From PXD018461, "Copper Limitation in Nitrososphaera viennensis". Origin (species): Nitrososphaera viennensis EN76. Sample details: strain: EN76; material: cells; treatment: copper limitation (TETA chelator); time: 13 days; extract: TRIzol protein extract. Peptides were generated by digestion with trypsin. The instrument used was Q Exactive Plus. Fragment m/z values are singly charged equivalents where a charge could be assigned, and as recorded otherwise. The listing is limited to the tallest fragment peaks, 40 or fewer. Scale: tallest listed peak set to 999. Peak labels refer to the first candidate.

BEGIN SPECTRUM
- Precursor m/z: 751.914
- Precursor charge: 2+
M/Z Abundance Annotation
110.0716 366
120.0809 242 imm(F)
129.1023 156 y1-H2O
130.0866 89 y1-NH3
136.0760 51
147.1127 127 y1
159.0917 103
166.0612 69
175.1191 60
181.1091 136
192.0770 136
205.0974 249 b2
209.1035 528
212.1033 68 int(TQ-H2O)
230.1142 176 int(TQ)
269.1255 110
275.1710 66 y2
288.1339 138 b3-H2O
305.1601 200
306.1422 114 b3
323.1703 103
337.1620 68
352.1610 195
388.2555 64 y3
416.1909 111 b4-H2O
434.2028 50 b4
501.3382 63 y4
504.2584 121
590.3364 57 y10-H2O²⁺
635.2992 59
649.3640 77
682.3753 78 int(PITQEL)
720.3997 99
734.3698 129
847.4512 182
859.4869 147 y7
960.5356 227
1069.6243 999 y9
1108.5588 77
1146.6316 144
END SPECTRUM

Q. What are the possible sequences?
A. FGTQPITQELLQK (0.99)

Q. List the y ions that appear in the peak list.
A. y1, y2, y3, y4, y7 and y9.

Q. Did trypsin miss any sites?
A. No missed sites.